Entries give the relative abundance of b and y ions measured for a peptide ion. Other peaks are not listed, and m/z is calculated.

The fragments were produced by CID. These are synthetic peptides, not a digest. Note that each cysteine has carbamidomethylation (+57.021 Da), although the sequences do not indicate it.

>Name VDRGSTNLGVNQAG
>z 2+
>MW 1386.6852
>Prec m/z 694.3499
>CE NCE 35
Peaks
275.135[3.00] = y3
371.204[5.00] = b3
389.178[17.00] = y4
428.225[1.00] = b4
488.246[2.00] = y5
515.257[7.00] = b5
545.268[16.00] = y6
557.286[3.00] = b11++
587.302[5.00] = y12++
616.305[6.00] = b6
621.315[50.00] = b12++
644.816[2.00] = y13++
656.834[100.00] = b13++
658.352[18.01] = y7
730.348[11.00] = b7
772.395[5.00] = y8
843.432[46.00] = b8
873.442[2.00] = y9
900.453[9.00] = b9
999.522[54.98] = b10
1017.496[3.00] = y11
1113.565[9.00] = b11

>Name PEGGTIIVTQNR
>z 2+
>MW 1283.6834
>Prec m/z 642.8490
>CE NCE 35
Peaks
227.103[22.34] = b2
284.124[5.32] = b3
289.162[5.32] = y2
341.146[6.38] = b4
417.220[23.40] = y3
422.256[2.13] = y7++
442.193[11.70] = b5
472.780[2.13] = y8++
501.291[8.51] = y9++
518.268[71.29] = y4
529.801[8.51] = y10++
555.277[28.74] = b6
594.323[17.02] = y11++
617.337[100.00] = y5
668.361[13.83] = b7
730.421[80.86] = y6
767.430[23.40] = b8
843.505[51.07] = y7
868.477[4.25] = b9
944.552[11.70] = y8
996.536[5.32] = b10
1001.574[5.32] = y9
1058.595[64.89] = y10
1187.638[2.13] = y11

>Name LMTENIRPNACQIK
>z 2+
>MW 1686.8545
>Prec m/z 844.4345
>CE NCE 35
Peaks
245.132[1.00] = b2
260.197[6.00] = y2
346.180[5.00] = b3
388.255[5.00] = y3
415.713[2.00] = y7++
429.729[2.00] = b7++
475.222[3.00] = b4
493.764[3.00] = y8++
535.277[1.00] = b9++
548.286[13.00] = y4
550.306[3.00] = y9++
570.795[7.00] = b10++
589.265[12.00] = b5
607.327[28.00] = y10++
619.323[12.00] = y5
650.810[16.00] = b11++
671.848[13.00] = y11++
702.349[16.00] = b6
714.840[33.01] = b12++
722.372[74.02] = y12++
733.366[6.00] = y6
771.382[29.00] = b13++
787.893[30.00] = y13++
830.419[100.00] = y7
858.450[98.00] = b7
955.503[8.00] = b8
986.520[56.98] = y8
1069.546[16.00] = b9
1099.604[17.00] = y9
1140.583[36.01] = b10
1213.647[21.00] = y10
1300.614[33.01] = b11
1342.690[7.00] = y11
1428.672[50.00] = b12
1443.737[14.00] = y12
1541.756[42.99] = b13

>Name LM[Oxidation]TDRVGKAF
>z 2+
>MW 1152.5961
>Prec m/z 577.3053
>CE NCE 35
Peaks
166.086[1.67] = y1
237.123[6.67] = y2
261.127[6.67] = b2
362.174[1.67] = b3
365.218[3.33] = y3
422.240[5.00] = y4
447.246[3.33] = y8++
459.247[28.34] = b8++
477.201[13.33] = b4
494.766[100.00] = b9++
520.763[6.67] = y9++
521.308[6.67] = y5
633.302[5.00] = b5
677.409[11.66] = y6
732.371[10.00] = b6
789.392[10.00] = b7
792.436[3.33] = y7
893.484[26.66] = y8
917.487[11.66] = b8
988.524[3.33] = b9

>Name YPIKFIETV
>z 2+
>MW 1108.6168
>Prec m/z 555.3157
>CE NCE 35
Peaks
219.134[30.00] = y2
261.123[15.00] = b2
348.177[6.00] = y3
374.207[10.00] = b3
425.258[3.00] = y7++
446.252[6.00] = b7++
461.261[3.00] = y4
473.784[100.00] = y8++
496.776[75.98] = b8++
502.302[8.00] = b4
608.329[4.00] = y5
649.371[4.00] = b5
736.424[24.00] = y6
762.455[33.01] = b6
849.508[36.01] = y7
891.497[66.99] = b7
946.561[12.00] = y8
992.545[23.00] = b8

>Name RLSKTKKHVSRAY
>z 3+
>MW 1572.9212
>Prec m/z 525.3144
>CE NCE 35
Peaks
182.081[2.00] = y1
253.118[1.00] = y2
357.735[28.00] = b6++
366.693[100.00] = y6++
409.219[2.00] = y3
421.782[87.01] = b7++
430.741[15.00] = y7++
485.319[14.00] = b4
490.312[18.99] = b8++
494.788[10.00] = y8++
496.251[37.01] = y4
539.846[17.00] = b9++
545.312[4.00] = y9++
583.362[2.00] = b10++
586.367[6.00] = b5
595.320[52.98] = y5
652.875[3.00] = y11++
661.412[4.00] = b11++
696.931[3.00] = b12++
709.417[11.00] = y12++
714.462[35.01] = b6
732.379[85.01] = y6
842.557[33.01] = b7
860.474[12.00] = y7
988.569[1.00] = y8

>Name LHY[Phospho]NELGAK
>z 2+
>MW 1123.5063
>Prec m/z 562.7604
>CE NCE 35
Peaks
218.150[2.00] = y2
251.150[28.00] = b2
275.171[11.00] = y3
388.255[17.00] = y4
454.189[2.00] = b7++
489.708[1.00] = b8++
494.180[8.00] = b3
506.218[100.00] = y8++
517.298[3.00] = y5
608.223[2.00] = b4
631.341[8.00] = y6
737.265[14.00] = b5
850.349[13.00] = b6
874.371[75.98] = y7
907.371[6.00] = b7
978.408[18.01] = b8
1011.430[1.00] = y8

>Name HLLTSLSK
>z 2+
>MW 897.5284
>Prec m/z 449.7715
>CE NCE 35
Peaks
147.113[3.00] = y1
234.145[9.00] = y2
251.150[54.98] = b2
347.229[3.00] = y3
364.234[5.00] = b3
376.719[1.00] = b7++
434.261[3.00] = y4
535.309[13.00] = y5
552.314[2.00] = b5
648.393[100.00] = y6
665.398[7.00] = b6
752.430[9.00] = b7
761.477[33.01] = y7

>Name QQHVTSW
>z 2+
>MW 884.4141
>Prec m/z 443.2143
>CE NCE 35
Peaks
205.097[100.00] = y1
257.124[3.85] = b2
292.129[76.90] = y2
341.169[7.69] = b6++
393.177[23.07] = y3
394.183[15.38] = b3
492.245[3.85] = y4
493.252[19.23] = b4
594.299[38.45] = b5
629.304[7.69] = y5
681.331[46.14] = b6

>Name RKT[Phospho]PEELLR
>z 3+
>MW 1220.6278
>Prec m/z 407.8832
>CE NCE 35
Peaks
175.119[5.00] = y1
233.612[6.00] = b3++
285.203[18.01] = b2
288.203[6.00] = y2
346.660[10.00] = b5++
378.716[100.00] = y6++
401.287[12.00] = y3
466.217[2.00] = b3
467.723[2.00] = b7++
524.265[1.00] = b8++
530.330[26.00] = y4
533.271[1.00] = y8++
659.372[5.00] = y5
756.425[7.00] = y6